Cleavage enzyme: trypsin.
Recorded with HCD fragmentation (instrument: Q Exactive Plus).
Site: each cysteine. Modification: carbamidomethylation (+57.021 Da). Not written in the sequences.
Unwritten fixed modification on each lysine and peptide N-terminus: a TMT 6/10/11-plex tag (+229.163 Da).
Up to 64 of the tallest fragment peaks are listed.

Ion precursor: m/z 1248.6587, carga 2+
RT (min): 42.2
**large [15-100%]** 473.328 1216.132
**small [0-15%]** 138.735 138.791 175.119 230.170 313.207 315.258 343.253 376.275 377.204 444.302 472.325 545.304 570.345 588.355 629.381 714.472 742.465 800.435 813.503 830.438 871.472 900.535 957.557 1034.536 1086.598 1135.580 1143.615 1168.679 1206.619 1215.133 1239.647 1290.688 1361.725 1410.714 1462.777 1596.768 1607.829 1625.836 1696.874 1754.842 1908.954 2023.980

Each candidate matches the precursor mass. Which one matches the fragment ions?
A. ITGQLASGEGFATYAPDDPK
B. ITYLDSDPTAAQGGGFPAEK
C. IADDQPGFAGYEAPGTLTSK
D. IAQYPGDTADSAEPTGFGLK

A; ITGQLASGEGFATYAPDDPK. Number of matched b and y ions: 27 for A, 3 for B, 2 for C and 2 for D.

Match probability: 99%
Labelled peaks:
  376.275 y1
  473.328 y2
  588.355 y3
  800.435 y5
  871.472 y6
  1034.536 y7
  1135.580 y8
  1206.619 y9
  1410.714 y11
  1596.768 y13
  1754.842 y15
  343.253 b1
  444.302 b2
  629.381 b4
  742.465 b5
  813.503 b6
  900.535 b7
  957.557 b8
  1086.598 b9
  1143.615 b10
  1290.688 b11
  1361.725 b12
  1462.777 b13
  1625.836 b14
  1696.874 b15
  1908.954 b17
  2023.980 b18
  570.345 y3-H2O
  1607.829 b14-H2O
  315.258 a1
  714.472 a5
  1239.647 precursor-H2O²⁺
  230.170 cleaved tag